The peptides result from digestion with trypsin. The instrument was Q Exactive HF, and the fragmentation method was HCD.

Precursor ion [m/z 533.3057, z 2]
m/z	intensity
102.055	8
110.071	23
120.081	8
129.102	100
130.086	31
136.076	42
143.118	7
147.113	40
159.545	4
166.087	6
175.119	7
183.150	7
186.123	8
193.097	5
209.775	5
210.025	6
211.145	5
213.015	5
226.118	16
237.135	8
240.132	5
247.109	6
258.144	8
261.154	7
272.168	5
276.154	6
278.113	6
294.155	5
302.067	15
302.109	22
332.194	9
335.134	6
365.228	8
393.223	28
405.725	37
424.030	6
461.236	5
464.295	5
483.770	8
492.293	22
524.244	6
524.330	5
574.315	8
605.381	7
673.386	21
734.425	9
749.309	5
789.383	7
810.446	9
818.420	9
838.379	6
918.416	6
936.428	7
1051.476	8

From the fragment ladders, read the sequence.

Precursor (2+) at m/z 533.3057: neutral mass 1064.597 Da.

Here is the y series, read from the C-terminus and starting from water plus a proton (19.018):
y1 147.113: +128.095 = K
y2 261.154: +114.041 = N
y3 332.194: +71.040 = A
y4 461.236: +129.042 = E
y5 574.315: +113.079 = L/I
y6 673.386: +99.071 = V
y7 810.446: +137.060 = H
Subtracting the last y ion from MH+: 255.16 = maybe R + V; order not shown

Here is the b series, read from the N-terminus and starting from a proton (1.007):
b(n) 393.223: +392.216 = an open gap
b(n) 492.293: +99.070 = V
b(n) 605.381: +113.088 = L/I
b(n) 734.425: +129.044 = E
Last b ion to MH+ minus water: 313.17 = an open gap

Putting the steps together: [255.16 Da]HVLEANK. This is not a full sequence. Read L as L or I.

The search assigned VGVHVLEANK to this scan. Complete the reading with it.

Gap 255.16 -> VGV (255.158)
Whole peptide: calculated 1064.598 Da, measured 1064.597.

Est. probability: 0.99
Annotated peaks: imm E 102.06, imm H 110.07, a2 129.10, y1-NH3 130.09, y1 147.11, VH internal 237.14, y2 261.15, GVH internal 294.16, y3 332.19, a4 365.23, b4 393.22, y7(2+) 405.73, y4 461.24, a5 464.30, y9(2+) 483.77, b5 492.29, y5 574.32, b6 605.38, y6 673.39, b7 734.43, y7 810.45